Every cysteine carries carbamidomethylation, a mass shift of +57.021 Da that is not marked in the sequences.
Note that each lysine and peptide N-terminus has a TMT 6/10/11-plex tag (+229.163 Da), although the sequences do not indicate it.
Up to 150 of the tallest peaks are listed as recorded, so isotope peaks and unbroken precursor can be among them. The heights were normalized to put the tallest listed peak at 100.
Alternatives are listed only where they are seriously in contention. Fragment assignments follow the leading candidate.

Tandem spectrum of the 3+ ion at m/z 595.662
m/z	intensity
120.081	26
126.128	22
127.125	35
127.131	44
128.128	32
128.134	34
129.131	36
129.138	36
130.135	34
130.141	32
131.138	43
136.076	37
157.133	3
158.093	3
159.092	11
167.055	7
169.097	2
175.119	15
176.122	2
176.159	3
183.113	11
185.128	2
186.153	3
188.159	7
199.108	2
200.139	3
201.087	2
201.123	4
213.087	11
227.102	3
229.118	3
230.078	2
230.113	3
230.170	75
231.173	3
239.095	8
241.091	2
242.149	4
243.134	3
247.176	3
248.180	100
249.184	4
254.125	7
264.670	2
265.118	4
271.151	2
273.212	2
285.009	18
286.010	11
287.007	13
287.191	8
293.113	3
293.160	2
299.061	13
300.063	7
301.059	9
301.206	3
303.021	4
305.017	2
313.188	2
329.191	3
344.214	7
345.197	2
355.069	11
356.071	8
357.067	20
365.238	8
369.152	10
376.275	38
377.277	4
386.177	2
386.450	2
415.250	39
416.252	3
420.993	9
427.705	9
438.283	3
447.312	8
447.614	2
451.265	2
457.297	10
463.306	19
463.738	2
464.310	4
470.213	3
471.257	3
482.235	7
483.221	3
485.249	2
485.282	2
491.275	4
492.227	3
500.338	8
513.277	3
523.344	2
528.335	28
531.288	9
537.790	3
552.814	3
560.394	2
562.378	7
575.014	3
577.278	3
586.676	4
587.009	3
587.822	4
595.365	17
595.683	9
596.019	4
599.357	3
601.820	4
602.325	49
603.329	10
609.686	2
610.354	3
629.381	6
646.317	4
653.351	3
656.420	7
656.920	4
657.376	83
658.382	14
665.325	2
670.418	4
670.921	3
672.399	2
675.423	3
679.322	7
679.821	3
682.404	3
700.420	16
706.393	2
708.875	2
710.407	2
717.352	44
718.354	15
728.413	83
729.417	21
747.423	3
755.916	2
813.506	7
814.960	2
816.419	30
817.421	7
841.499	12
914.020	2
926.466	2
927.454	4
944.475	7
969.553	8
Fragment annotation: reporter ion 126.13; reporter ion 127.13; reporter ion 127.13; reporter ion 128.13; reporter ion 128.13; reporter ion 129.13; reporter ion 129.14; reporter ion 130.14; reporter ion 130.14; reporter ion 131.14; y2-H2O 201.09; int DGG 230.08; tag ion 230.17; tag ion isotope 231.17; int GGR 271.15; b1 287.19; int ALQ 313.19; int DGGR 386.18; b2 415.25; b2 isotope 416.25; y9-H2O++ 463.74; y4-NH3 471.26; a3 500.34; b3 528.34; y6 602.33; y6 isotope 603.33; a4 629.38; b4 657.38; b4 isotope 658.38; a5 700.42; b5-H2O 710.41; y7 717.35; y7 isotope 718.35; b5 728.41; b5 isotope 729.42; a6 813.51; y8 816.42; y8 isotope 817.42; b6 841.50; y9-H2O 926.47; y9-NH3 927.45; y9 944.48; b7 969.55
Putative peptide: GQLEALQVDGGRLEA
Confidence: confident, 99%
Modifications: only the fixed ones | Formula: C73[13C]4H130N21[15N]O26 | Calculated mass: 1783.9631 Da | Matched intensity: 56% | Backbone bonds with an ion: 9 of 14 | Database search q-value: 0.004 | Protein match: Keratin, type II cytoskeletal 7 (KRT7, P08729) | Species: Homo sapiens | Observed mass: 1783.964 Da | Residues the ladder does not order: G10-A15

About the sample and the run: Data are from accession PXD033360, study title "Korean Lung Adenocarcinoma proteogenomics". The sample analysed here came from Homo sapiens. Experimental condition: material: lung tissue; clinical group: never-smoker lung adenocarcinoma without EGFR or ALK alteration; extract: tryptic peptides, high-pH reversed-phase fraction, global proteome; fraction: 10. The digesting enzyme was trypsin. The measurements used Q Exactive as the mass spectrometer and HCD for fragmentation.